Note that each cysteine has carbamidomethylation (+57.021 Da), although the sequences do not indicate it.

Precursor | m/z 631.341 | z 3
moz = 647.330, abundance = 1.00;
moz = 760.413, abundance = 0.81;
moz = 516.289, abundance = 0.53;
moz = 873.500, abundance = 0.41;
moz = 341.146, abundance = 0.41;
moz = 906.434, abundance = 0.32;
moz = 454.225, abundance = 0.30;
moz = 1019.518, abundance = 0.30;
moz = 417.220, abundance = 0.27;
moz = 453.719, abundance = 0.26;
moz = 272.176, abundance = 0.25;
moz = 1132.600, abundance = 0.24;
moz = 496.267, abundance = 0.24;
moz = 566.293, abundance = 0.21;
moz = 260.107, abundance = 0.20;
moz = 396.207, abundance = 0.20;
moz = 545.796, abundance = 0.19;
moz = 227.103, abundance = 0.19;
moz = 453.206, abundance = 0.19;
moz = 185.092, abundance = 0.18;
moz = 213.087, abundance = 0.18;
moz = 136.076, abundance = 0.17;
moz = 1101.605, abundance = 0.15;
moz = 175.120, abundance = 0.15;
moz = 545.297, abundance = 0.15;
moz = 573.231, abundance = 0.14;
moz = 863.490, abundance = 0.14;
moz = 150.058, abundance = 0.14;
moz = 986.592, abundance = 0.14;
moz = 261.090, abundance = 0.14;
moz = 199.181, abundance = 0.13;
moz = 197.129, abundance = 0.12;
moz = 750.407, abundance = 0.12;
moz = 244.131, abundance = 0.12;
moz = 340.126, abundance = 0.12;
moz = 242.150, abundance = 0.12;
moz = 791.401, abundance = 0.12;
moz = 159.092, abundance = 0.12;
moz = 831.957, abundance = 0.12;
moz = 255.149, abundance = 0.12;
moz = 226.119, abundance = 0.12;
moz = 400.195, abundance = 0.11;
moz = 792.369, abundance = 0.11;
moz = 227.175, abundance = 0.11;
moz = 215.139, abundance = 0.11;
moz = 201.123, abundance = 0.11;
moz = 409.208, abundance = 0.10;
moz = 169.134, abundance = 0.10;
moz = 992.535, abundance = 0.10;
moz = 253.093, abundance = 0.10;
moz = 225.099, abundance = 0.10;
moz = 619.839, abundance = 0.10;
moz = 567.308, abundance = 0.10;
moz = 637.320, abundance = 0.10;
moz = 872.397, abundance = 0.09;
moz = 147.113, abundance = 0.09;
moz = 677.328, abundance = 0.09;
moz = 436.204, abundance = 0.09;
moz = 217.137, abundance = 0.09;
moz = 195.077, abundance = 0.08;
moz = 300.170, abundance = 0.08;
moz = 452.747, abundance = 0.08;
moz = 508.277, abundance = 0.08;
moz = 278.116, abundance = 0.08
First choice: DPQLISHDILIMVNQR
Conf.: 98%
Formula: C82H138N24O25S
Monoisotopic mass: 1890.9986 Da
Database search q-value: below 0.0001
Annotated peaks:
moz = 647.330, abundance = 1.00, ion = y(5);
moz = 760.413, abundance = 0.81, ion = y(6);
moz = 516.289, abundance = 0.53, ion = y(4);
moz = 873.500, abundance = 0.41, ion = y(7);
moz = 341.146, abundance = 0.41, ion = b(3);
moz = 906.434, abundance = 0.32, ion = b(8);
moz = 454.225, abundance = 0.30, ion = b(4);
moz = 1019.518, abundance = 0.30, ion = b(9);
moz = 417.220, abundance = 0.27, ion = y(3);
moz = 453.719, abundance = 0.26, ion = b(8)++;
moz = 272.176, abundance = 0.25, ion = unknown;
moz = 1132.600, abundance = 0.24, ion = b(10);
moz = 496.267, abundance = 0.24, ion = unknown;
moz = 566.293, abundance = 0.21, ion = unknown;
moz = 260.107, abundance = 0.20, ion = unknown;
moz = 396.207, abundance = 0.20, ion = b(7)++;
moz = 545.796, abundance = 0.19, ion = unknown;
moz = 227.103, abundance = 0.19, ion = unknown;
moz = 453.206, abundance = 0.19, ion = unknown;
moz = 185.092, abundance = 0.18, ion = a(2);
moz = 213.087, abundance = 0.18, ion = b(2);
moz = 136.076, abundance = 0.17, ion = unknown;
moz = 1101.605, abundance = 0.15, ion = y(9);
moz = 175.120, abundance = 0.15, ion = y(1);
moz = 545.297, abundance = 0.15, ion = unknown;
moz = 573.231, abundance = 0.14, ion = unknown;
moz = 863.490, abundance = 0.14, ion = unknown;
moz = 150.058, abundance = 0.14, ion = unknown;
moz = 986.592, abundance = 0.14, ion = y(8);
moz = 261.090, abundance = 0.14, ion = unknown;
moz = 199.181, abundance = 0.13, ion = internal LI-CO;
moz = 197.129, abundance = 0.12, ion = unknown;
moz = 750.407, abundance = 0.12, ion = unknown;
moz = 244.131, abundance = 0.12, ion = unknown;
moz = 340.126, abundance = 0.12, ion = internal SHD;
moz = 242.150, abundance = 0.12, ion = internal QL;
moz = 791.401, abundance = 0.12, ion = b(7);
moz = 159.092, abundance = 0.12, ion = unknown;
moz = 831.957, abundance = 0.12, ion = y(14)-NH3++;
moz = 255.149, abundance = 0.12, ion = unknown;
moz = 226.119, abundance = 0.12, ion = internal PQ;
moz = 400.195, abundance = 0.11, ion = y(3)-NH3;
moz = 792.369, abundance = 0.11, ion = unknown;
moz = 227.175, abundance = 0.11, ion = internal LI;
moz = 215.139, abundance = 0.11, ion = unknown;
moz = 201.123, abundance = 0.11, ion = internal IS;
moz = 409.208, abundance = 0.10, ion = unknown;
moz = 169.134, abundance = 0.10, ion = unknown;
moz = 992.535, abundance = 0.10, ion = unknown;
moz = 253.093, abundance = 0.10, ion = internal HD;
moz = 225.099, abundance = 0.10, ion = internal SH;
moz = 619.839, abundance = 0.10, ion = y(10)++;
moz = 567.308, abundance = 0.10, ion = b(5);
moz = 637.320, abundance = 0.10, ion = b(6)-NH3;
moz = 872.397, abundance = 0.09, ion = unknown;
moz = 147.113, abundance = 0.09, ion = unknown;
moz = 677.328, abundance = 0.09, ion = unknown;
moz = 436.204, abundance = 0.09, ion = unknown;
moz = 217.137, abundance = 0.09, ion = unknown;
moz = 195.077, abundance = 0.08, ion = b(2)-H2O;
moz = 300.170, abundance = 0.08, ion = unknown;
moz = 452.747, abundance = 0.08, ion = unknown;
moz = 508.277, abundance = 0.08, ion = unknown;
moz = 278.116, abundance = 0.08, ion = unknown

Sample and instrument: Protease: trypsin. Fragmentation method: HCD.